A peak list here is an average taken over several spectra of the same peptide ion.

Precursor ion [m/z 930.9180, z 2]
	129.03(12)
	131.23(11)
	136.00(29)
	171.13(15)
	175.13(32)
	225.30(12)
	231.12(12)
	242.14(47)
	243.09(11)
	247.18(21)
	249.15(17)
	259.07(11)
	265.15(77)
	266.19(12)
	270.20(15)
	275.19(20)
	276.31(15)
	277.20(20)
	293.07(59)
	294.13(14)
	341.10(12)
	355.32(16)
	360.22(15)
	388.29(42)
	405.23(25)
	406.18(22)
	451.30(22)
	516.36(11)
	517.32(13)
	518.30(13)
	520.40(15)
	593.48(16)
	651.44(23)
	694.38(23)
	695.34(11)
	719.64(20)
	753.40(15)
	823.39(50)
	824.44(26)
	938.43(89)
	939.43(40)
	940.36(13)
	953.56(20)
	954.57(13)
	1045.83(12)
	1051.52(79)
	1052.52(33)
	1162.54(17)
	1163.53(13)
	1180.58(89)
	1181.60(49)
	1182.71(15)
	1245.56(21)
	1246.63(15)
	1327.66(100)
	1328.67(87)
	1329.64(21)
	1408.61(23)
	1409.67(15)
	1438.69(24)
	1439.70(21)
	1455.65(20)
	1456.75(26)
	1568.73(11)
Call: EYLQFEIDENEFER - confident
PTMs: none
Chemical formula: C83H117N19O30
Bonds covered: 10 of 13
Stretches of unproven order: E1-Y2, N10-E11, F12-E13
Fragment annotation:
	129.03(12) = unassigned
	131.23(11) = unassigned
	136.00(29) = imm(Y)
	171.13(15) = unassigned
	175.13(32) = y1
	225.30(12) = unassigned
	231.12(12) = unassigned
	242.14(47) = unassigned
	243.09(11) = unassigned
	247.18(21) = unassigned
	249.15(17) = unassigned
	259.07(11) = unassigned
	265.15(77) = a2
	266.19(12) = unassigned
	270.20(15) = unassigned
	275.19(20) = b2-H2O
	276.31(15) = unassigned
	277.20(20) = unassigned
	293.07(59) = b2
	294.13(14) = unassigned
	341.10(12) = unassigned
	355.32(16) = unassigned
	360.22(15) = unassigned
	388.29(42) = b3-H2O
	405.23(25) = unassigned
	406.18(22) = unassigned
	451.30(22) = y3
	516.36(11) = b4-H2O
	517.32(13) = b4-NH3
	518.30(13) = unassigned
	520.40(15) = unassigned
	593.48(16) = unassigned
	651.44(23) = unassigned
	694.38(23) = y5
	695.34(11) = y5 13C
	719.64(20) = unassigned
	753.40(15) = unassigned
	823.39(50) = y6
	824.44(26) = y6 13C
	938.43(89) = y7
	939.43(40) = y7 13C
	940.36(13) = unassigned
	953.56(20) = unassigned
	954.57(13) = unassigned
	1045.83(12) = unassigned
	1051.52(79) = y8
	1052.52(33) = y8 13C
	1162.54(17) = y9-H2O
	1163.53(13) = unassigned
	1180.58(89) = y9
	1181.60(49) = y9 13C
	1182.71(15) = unassigned
	1245.56(21) = unassigned
	1246.63(15) = unassigned
	1327.66(100) = y10
	1328.67(87) = y10 13C
	1329.64(21) = unassigned
	1408.61(23) = unassigned
	1409.67(15) = unassigned
	1438.69(24) = y11-NH3
	1439.70(21) = y11-NH3 13C
	1455.65(20) = y11
	1456.75(26) = unassigned
	1568.73(11) = y12

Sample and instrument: Origin (species): Zea mays. Fragmentation mode: HCD. Fragment m/z values are accurate only to about 0.5.